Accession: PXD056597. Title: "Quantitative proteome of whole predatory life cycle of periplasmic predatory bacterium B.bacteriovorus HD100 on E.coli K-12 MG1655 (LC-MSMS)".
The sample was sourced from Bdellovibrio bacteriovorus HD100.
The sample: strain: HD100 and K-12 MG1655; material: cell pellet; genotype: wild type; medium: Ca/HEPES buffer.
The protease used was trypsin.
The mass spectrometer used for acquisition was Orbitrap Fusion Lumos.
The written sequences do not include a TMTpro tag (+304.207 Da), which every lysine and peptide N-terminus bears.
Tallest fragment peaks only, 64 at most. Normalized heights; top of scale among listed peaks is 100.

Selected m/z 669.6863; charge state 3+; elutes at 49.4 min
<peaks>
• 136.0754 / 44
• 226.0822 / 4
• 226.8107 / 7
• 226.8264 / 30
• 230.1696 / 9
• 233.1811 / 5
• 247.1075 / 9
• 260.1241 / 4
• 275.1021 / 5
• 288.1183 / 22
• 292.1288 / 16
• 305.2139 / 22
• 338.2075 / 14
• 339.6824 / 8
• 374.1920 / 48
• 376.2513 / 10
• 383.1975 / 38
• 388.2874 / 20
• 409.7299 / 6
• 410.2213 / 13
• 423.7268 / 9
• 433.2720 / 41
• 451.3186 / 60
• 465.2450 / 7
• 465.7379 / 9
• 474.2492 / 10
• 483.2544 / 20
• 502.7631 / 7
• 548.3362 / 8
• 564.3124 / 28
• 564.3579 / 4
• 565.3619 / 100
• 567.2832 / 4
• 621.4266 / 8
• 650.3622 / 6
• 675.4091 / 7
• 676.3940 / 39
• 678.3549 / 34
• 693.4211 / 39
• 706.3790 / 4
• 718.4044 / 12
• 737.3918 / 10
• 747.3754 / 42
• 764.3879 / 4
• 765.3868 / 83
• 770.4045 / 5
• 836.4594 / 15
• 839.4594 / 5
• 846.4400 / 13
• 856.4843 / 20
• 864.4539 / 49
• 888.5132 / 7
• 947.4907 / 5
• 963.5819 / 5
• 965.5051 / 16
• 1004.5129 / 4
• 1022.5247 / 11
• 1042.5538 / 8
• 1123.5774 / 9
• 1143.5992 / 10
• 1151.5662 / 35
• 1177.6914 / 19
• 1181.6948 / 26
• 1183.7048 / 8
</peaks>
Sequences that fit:
1. QMNSVTGEYQNK (very high, 99%)
Cleavages seen: 11 of 11
From protein: Uncharacterized protein (Bd2383, Q6MKK5)
Residues: 152-163
Measured neutral mass: 2006.037 Da
Identified fragments: y1 = 451.3186, y2 = 565.3619, y3 = 693.4211, y4 = 856.4843, y6 = 1042.5538, y7 = 1143.5992, b1 = 433.2720, b2 = 564.3124, b3 = 678.3549, b4 = 765.3868, b5 = 864.4539, b6 = 965.5051, b7 = 1022.5247, b8 = 1151.5662, y2-NH3 = 548.3362, y3-H2O = 675.4091, y3-NH3 = 676.3940, y4-NH3 = 839.4594, b4-H2O = 747.3754, b5-H2O = 846.4400, b6-H2O = 947.4907, b7-H2O = 1004.5129, a3 = 650.3622, a4 = 737.3918, a5 = 836.4594, a8 = 1123.5774, internal TGE = 288.1183, internal YQ = 292.1288, imm(Y) = 136.0754, intact tag = 305.2139